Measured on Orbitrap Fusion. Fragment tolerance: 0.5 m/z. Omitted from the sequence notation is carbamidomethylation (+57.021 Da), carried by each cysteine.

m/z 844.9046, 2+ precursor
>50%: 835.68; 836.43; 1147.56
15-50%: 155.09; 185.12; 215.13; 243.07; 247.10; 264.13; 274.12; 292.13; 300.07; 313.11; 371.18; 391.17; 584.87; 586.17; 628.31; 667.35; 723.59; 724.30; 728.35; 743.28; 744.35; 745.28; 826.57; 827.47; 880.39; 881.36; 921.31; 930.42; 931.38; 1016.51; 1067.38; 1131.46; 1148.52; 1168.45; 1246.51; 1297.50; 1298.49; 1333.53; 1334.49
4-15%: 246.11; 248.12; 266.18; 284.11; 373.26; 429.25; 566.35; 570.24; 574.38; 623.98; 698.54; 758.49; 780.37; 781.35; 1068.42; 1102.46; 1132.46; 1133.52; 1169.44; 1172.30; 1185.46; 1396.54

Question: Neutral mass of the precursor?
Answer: A neutral mass of 1687.795 Da follows from (m/z − 1.00728) × 2.

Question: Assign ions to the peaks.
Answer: 185.12 (y1), 215.13 (a2), 243.07 (b2), 313.11 (y2), 566.35 (y8++), 623.98 (y9++), 628.31 (y4), 667.35 (y10++), 743.28 (y5), 780.37 (y12++), 835.68 (precursor-H2O++), 880.39 (y6), 881.36 (y6 isotope), 1016.51 (y7), 1131.46 (y8), 1132.46 (y8 isotope), 1246.51 (y9), 1333.53 (y10), 1334.49 (y10 isotope)

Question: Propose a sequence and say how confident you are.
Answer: EILSDDK[Label:13C(6)15N(2)]HDWEQR[Label:13C(6)15N(4)]
Chance of being right: 0.99